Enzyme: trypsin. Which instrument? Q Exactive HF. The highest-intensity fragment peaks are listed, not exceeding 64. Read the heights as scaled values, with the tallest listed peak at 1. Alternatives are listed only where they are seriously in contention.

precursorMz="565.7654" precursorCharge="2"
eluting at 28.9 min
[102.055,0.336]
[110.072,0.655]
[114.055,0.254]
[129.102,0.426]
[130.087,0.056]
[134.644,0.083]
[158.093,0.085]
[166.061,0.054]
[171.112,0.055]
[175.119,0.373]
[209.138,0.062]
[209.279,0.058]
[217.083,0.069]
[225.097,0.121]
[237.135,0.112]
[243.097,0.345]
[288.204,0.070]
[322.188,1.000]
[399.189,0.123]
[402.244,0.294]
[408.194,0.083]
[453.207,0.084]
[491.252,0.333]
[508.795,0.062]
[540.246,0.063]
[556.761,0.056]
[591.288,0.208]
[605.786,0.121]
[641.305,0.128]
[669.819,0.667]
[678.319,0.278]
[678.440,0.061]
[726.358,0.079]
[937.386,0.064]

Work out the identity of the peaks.
mz,ion
322.19,y2
110.07,imm. H
175.12,y1
678.32,y6
591.29,y5
399.19,y7-H2O++
225.10,HS internal
237.14,VH internal
158.09,y1-NH3
453.21,b4
408.19,y7++
217.08,b2
540.25,b5
209.14,VH-CO internal
556.76,parent-H2O++

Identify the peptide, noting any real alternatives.
TDVHSPGN(deam)FR (confidence 0.99)

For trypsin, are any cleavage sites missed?
There are none.

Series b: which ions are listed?
b2, b4 and b5.

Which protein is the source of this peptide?
Neprilysin (MME, P08473), residues 709 to 718.